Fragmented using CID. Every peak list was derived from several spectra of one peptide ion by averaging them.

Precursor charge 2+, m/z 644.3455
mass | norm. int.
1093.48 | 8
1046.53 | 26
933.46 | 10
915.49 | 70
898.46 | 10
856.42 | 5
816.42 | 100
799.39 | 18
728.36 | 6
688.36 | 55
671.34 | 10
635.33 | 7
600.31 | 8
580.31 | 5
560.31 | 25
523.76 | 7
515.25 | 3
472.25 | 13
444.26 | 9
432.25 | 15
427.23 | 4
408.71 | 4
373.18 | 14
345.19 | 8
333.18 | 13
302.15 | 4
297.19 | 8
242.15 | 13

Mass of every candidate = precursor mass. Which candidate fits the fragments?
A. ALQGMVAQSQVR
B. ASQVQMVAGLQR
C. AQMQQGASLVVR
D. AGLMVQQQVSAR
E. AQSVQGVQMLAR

D, which is AGLMVQQQVSAR. Matching the b and y ions to the spectrum gives 4 for A, 0 for B, 0 for C, 16 for D and 0 for E.

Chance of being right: 0.99
Peak labels:
- y7, 816.42
- y8, 915.49
- y6, 688.36
- y9, 1046.53
- y5, 560.31
- y7-NH3, 799.39
- y4, 432.25
- b4, 373.18
- y3, 333.18
- b5, 472.25
- b3, 242.15
- y8-NH3, 898.46
- y6-NH3, 671.34
- a5, 444.26
- b6, 600.31
- a4, 345.19
- y9++, 523.76
- precursor-H2O++, 635.33
- b7, 728.36
- y10++, 580.31
- b8, 856.42
- y7++, 408.71
- internal GLM, 302.15
- y9-NH3++, 515.25